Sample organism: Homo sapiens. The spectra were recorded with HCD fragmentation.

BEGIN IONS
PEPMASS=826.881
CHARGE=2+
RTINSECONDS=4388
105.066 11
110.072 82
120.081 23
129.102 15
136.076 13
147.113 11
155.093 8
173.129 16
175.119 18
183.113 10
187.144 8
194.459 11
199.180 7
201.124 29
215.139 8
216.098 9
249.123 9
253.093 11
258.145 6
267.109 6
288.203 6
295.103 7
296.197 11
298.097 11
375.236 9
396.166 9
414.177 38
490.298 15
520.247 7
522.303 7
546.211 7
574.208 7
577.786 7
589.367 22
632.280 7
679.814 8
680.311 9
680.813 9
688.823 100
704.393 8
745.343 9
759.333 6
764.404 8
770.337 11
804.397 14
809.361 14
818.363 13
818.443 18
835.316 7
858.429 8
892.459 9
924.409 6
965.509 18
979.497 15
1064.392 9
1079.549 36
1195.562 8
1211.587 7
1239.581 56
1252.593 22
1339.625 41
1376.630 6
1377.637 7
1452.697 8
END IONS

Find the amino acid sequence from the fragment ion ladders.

With a charge of 2+, the precursor at m/z 826.881 amounts to 1651.747 Da as a neutral molecule.

y ions, from the C-terminus, starting at water plus a proton (19.018):
y2 288.203: +269.185 = a gap that could be L/I + R
y4 490.298: +202.095 = a gap that could be A + M, or T + T
y5 589.367: +99.069 = V
y6 704.393: +115.026 = D
y7 818.443: +114.050 = N
y8 965.509: +147.066 = F
y9 1079.549: +114.040 = N
y10 1239.581: +160.032 = C(+57.02)
y11 1376.630: +137.049 = H
Delta (MH+ - last y): 276.12 = a gap that could be E + F

b ladder, read from the N-terminal end, beginning with a proton (1.007):
b 414.177: +413.170 = an unresolved gap
b 574.208: +160.031 = C(+57.02)
b 835.316: +261.108 = a gap that could be F + N
b 1064.392: +229.076 = a gap that could be D + N

From these steps alone: [gap 276.12]HC[Carbamidomethyl]NFNDV[gap 202.095][gap 269.185].

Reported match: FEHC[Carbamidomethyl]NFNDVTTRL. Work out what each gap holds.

276.12 Da is FE, whose residues add up to 276.111.
202.095 Da is TT, whose residues add up to 202.095.
269.185 Da is RL, whose residues add up to 269.185.
Calculated mass 1651.741 Da; observed 1651.747 Da.

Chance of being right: 99%
Labelled peaks:
110.072: immonium H
120.081: immonium F
173.129: int. VT-CO
183.113: int. VT-H2O
201.124: int. VT
249.123: a(2)
267.109: int. EH
288.203: y(2)
298.097: int. HC[Carbamidomethyl]
396.166: b(3)-H2O
414.177: b(3)
490.298: y(4)
546.211: a(4)
574.208: b(4)
589.367: y(5)
679.814: y(11)-H2O++
680.311: y(11)-NH3++
680.813: y(11)-NH3++ iso1
688.823: y(11)++
704.393: y(6)
818.363: p-NH3++
818.443: y(7)
835.316: b(6)
965.509: y(8)
1064.392: b(8)
1079.549: y(9)
1239.581: y(10)
1376.630: y(11)
1377.637: y(11) iso1